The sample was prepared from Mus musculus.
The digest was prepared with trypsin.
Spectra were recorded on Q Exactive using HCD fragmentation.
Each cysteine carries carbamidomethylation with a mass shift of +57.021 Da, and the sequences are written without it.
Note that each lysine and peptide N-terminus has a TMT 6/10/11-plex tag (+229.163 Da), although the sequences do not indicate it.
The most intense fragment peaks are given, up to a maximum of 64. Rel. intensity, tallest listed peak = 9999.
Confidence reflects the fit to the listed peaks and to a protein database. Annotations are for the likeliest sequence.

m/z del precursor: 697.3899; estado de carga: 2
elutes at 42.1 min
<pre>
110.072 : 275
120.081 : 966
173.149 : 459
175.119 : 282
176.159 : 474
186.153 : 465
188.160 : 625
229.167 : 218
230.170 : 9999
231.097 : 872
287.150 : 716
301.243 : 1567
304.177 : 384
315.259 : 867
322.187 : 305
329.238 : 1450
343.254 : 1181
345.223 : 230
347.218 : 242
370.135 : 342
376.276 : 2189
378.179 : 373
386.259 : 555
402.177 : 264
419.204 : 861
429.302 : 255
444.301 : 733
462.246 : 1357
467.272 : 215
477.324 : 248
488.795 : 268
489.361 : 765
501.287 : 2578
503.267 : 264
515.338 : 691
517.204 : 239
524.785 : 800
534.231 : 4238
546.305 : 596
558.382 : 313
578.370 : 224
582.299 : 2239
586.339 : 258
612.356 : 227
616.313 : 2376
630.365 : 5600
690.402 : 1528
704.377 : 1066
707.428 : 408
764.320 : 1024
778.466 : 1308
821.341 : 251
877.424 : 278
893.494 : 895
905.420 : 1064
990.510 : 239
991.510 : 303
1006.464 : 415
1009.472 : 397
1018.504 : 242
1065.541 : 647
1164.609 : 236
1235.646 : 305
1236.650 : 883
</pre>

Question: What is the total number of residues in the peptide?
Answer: It has 8 residues.

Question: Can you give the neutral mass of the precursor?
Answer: Multiplying (m/z − 1.00728) by 2 gives a neutral mass of 1392.765 Da.

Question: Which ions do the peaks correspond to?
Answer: y1 +K 376.276, y2 +I 489.361, y3 +W(diox) 707.428, y4 +A 778.466, y5 +D 893.494, y7 +GD 1065.541, b1 +V 329.238, b2 +G 386.259, b3 +D 501.287, b4 +D 616.313, b6 +AW(diox) 905.420, b7 +I 1018.504, y3-NH3 690.402, y6-H2O 990.510, a1 301.243, a6 877.424, whole tag 230.170

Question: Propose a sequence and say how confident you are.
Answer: VGDDAW(diox)IK
Probability: 0.90
Alternatives: nothing close

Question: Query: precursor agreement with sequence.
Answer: The computed m/z is 697.3900; the error is therefore -0.2 ppm.

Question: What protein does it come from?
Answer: Titin (Ttn, A2ASS6), residues 22503 to 22510.

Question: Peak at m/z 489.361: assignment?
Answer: Peak at m/z 489.361, assigned y2: the last 2 residues (IK), charge 1+.

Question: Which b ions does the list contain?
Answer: b1, b2, b3, b4, b6 and b7.